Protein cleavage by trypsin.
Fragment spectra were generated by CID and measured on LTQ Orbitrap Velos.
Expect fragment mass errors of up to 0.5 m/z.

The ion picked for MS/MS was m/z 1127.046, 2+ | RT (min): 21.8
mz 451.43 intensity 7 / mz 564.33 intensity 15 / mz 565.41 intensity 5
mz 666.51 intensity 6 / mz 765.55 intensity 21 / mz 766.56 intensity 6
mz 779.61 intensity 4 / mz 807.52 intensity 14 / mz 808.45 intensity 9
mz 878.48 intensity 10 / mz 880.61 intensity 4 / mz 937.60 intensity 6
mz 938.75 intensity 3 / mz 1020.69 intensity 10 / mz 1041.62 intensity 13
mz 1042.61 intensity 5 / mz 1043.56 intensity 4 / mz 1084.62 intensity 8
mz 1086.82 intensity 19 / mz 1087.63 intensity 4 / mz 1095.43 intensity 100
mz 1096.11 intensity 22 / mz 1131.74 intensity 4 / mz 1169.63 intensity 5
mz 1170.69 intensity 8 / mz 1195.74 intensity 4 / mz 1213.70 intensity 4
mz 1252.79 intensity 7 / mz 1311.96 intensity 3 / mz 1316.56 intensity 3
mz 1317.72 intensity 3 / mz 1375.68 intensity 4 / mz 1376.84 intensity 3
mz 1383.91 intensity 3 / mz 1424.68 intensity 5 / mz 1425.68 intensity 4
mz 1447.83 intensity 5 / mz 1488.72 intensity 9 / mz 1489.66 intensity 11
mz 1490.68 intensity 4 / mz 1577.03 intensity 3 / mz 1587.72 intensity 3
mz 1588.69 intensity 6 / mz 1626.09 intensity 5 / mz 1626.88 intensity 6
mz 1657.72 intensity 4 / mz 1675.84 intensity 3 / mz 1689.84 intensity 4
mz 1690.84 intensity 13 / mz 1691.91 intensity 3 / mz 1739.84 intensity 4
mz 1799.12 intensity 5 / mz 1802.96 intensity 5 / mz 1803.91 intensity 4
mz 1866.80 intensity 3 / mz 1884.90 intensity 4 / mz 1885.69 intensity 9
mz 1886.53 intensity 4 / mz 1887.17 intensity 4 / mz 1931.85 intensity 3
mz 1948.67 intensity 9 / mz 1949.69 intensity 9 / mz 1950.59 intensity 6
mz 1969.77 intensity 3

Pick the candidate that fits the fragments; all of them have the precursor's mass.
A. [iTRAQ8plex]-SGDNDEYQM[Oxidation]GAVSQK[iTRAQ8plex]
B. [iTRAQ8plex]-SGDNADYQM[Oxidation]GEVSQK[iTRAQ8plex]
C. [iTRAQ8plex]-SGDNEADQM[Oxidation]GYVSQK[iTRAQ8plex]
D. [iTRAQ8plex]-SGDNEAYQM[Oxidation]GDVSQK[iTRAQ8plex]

Result: D, [iTRAQ8plex]-SGDNEAYQM[Oxidation]GDVSQK[iTRAQ8plex]. The number of matched b and y ions is 9 for A, 8 for B, 11 for C and 17 for D.

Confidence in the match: 0.99
Peak assignments: [(451.43, "y1"), (564.33, "b3"), (565.41, "b3 M+1"), (666.51, "y3"), (765.55, "y4"), (766.56, "y4 M+1"), (807.52, "b5"), (808.45, "b5 M+1"), (878.48, "b6"), (880.61, "y5"), (937.60, "y6"), (938.75, "y6 M+1"), (1041.62, "b7"), (1042.61, "b7 M+1"), (1084.62, "y7"), (1169.63, "b8"), (1195.74, "y8-17"), (1316.56, "b9"), (1317.72, "b9 M+1"), (1375.68, "y9"), (1376.84, "y9 M+1"), (1488.72, "b11"), (1587.72, "b12"), (1657.72, "b13-17"), (1689.84, "y12"), (1802.96, "b14"), (1803.91, "b14 M+1")]